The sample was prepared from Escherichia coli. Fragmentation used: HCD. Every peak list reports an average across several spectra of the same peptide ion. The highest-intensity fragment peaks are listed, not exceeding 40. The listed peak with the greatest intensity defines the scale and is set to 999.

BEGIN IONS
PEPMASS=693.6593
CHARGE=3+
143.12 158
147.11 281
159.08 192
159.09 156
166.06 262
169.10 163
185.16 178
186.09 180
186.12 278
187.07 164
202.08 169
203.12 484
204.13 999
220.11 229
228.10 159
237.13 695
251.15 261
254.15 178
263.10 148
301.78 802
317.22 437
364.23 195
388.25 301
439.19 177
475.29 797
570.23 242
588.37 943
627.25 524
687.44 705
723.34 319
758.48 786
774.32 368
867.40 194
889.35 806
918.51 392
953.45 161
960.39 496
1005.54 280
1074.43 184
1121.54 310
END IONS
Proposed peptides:
1. VHSDMGFDANSC(+57.02)AVLSAIGK | firm, 99%
Modified residues: carbamidomethylation on C12 | Formula: C87H139N25O30S2 | Taxon: Escherichia coli
Assigned peaks:
y1 147.11
y2 204.13
y3 317.22
y4 388.25
y5 475.29
y6 588.37
y7 687.44
y8 758.48
y9 918.51
y10 1005.54
b2 237.13
b4 439.19
b5 570.23
b6 627.25
b7 774.32
b8 889.35
b9 960.39
b10 1074.43
y2-H2O 186.12
int SA 159.08
int AN 186.09
int DA 187.07
int NS 202.08
int FD 263.10